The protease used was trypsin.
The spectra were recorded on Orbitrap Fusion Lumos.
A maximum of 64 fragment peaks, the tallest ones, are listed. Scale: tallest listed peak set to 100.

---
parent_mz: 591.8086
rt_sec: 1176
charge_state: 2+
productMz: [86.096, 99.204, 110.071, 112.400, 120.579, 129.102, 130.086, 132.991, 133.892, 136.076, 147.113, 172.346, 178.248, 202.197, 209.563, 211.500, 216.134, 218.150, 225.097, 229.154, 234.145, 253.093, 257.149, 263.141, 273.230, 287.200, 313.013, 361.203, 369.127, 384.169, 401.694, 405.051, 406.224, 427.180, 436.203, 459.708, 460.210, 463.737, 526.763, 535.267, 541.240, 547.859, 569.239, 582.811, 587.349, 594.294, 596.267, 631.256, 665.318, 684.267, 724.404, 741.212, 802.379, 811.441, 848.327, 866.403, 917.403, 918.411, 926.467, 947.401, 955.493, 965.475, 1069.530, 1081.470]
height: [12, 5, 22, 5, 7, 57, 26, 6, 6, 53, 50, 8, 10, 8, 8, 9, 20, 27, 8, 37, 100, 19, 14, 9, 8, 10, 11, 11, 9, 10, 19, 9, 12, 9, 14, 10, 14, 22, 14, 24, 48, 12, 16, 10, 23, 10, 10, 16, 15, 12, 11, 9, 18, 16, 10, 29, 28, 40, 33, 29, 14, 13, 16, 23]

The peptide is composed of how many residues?
Number of residues: 11.

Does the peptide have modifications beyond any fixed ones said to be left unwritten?
Yes, specifically methylation on E2.

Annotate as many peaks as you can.
86.10 immonium L/I, 110.07 immonium H, 129.10 y1-H2O+, 130.09 y1-NH3+, 147.11 y1+, 218.15 y2+, 229.15 a2+, 257.15 b2+, 384.17 b7++, 406.22 y8++, 463.74 y9++, 535.27 y10++, 587.35 y6+, 596.27 b5+, 724.40 y7+, 811.44 y8+, 866.40 b8+, 926.47 y9+, 965.48 b9+, 1069.53 y10+

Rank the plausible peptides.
{"IE(me)DSHGNVVAK": 0.90}